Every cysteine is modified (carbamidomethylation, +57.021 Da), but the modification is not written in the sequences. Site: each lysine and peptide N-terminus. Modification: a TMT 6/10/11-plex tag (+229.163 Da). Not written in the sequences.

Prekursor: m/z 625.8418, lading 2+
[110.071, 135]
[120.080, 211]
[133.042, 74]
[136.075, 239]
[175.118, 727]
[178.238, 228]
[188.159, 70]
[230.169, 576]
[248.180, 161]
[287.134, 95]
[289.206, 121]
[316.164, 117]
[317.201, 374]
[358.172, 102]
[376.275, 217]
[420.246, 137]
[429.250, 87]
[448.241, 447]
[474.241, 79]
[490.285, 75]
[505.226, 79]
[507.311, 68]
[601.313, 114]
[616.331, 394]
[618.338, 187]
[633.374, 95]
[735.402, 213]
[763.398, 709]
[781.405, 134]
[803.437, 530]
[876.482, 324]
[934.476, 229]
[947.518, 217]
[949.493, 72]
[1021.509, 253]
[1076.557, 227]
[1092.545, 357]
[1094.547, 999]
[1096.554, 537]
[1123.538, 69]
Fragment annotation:
- 120.080: immonium F
- 175.118: y(1)+
- 230.169: intact tag
- 287.134: y(2)-NH3+
- 289.206: a(1)+
- 316.164: int. PAF
- 317.201: b(1)+
- 358.172: y(3)-NH3+
- 420.246: a(2)+
- 429.250: int. PAFL
- 448.241: b(2)+
- 616.331: b(4)+
- 735.402: a(5)+
- 763.398: b(5)+
- 803.437: y(7)+
- 876.482: b(6)+
- 934.476: y(8)+
- 947.518: b(7)+
- 1076.557: b(8)+
Candidate: SMPAFLAER [firm, 99%]
Molecular formula: C53[13C]4H92N13[15N]O15S
Monoisotopic mass: 1249.6692 Da
Mass error: -0.1 ppm
Matched intensity: 58%
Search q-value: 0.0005
Measured neutral mass: 1249.669 Da

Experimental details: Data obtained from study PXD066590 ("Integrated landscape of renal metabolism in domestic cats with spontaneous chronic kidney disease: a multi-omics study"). Organism: Felis catus. Enzymatic digestion was performed using trypsin. Instrument: Orbitrap Fusion Lumos.